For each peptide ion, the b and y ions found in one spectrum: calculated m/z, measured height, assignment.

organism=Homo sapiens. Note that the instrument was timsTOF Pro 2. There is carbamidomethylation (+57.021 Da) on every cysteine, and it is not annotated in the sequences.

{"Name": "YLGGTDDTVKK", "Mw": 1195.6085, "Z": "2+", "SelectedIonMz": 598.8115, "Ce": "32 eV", "peakList": [[275.208, 352, "y2"], [277.155, 301, "b2"], [475.324, 260, "y4"], [492.245, 270, "b5"], [590.351, 326, "y5"], [607.272, 268, "b6"], [705.378, 378, "y6"], [806.425, 317, "y7"], [863.447, 336, "y8"], [920.468, 1000, "y9"], [922.415, 535, "b9"], [1033.552, 253, "y10"], [1050.510, 160, "b10"]]}

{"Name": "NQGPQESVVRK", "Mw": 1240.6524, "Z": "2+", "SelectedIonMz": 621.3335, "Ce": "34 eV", "peakList": [[525.242, 758, "b5"], [588.383, 952, "y5"], [654.284, 1000, "b6"], [717.425, 734, "y6"], [942.537, 629, "y8"], [999.558, 758, "y9"]]}

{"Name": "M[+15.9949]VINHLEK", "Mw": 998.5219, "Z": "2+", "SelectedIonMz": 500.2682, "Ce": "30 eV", "peakList": [[247.111, 883, "b2"], [276.155, 378, "y2"], [360.195, 846, "b3"], [389.239, 486, "y3"], [526.298, 846, "y4"], [611.297, 290, "b5"], [640.341, 1000, "y5"], [724.381, 318, "b6"], [753.425, 888, "y6"], [852.494, 341, "y7"], [853.424, 841, "b7"]]}

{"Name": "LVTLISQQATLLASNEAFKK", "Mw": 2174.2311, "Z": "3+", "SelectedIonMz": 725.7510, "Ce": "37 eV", "peakList": [[540.376, 501, "b5"], [710.893, 658, "y13 2+"], [818.439, 610, "y15 2+"], [823.431, 220, "y7"], [874.981, 536, "y16 2+"], [894.468, 532, "y8"], [931.523, 458, "y17 2+"], [982.047, 708, "y18 2+"], [1007.552, 1000, "y9"], [1120.636, 309, "y10"], [1292.721, 85, "y12"], [1420.779, 332, "y13"]]}

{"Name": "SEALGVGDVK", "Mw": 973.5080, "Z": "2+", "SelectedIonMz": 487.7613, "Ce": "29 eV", "peakList": [[217.082, 556, "b2"], [288.119, 829, "b3"], [401.203, 577, "b4"], [418.230, 415, "y4"], [517.298, 291, "y5"], [574.320, 474, "y6"], [687.404, 521, "y7"], [758.441, 1000, "y8"], [887.483, 376, "y9"]]}

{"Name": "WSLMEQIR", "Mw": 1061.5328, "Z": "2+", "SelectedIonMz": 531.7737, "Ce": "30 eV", "peakList": [[288.203, 874, "y2"], [416.262, 713, "y3"], [545.304, 467, "y4"], [676.345, 393, "y5"], [789.429, 1000, "y6"], [876.461, 553, "y7"]]}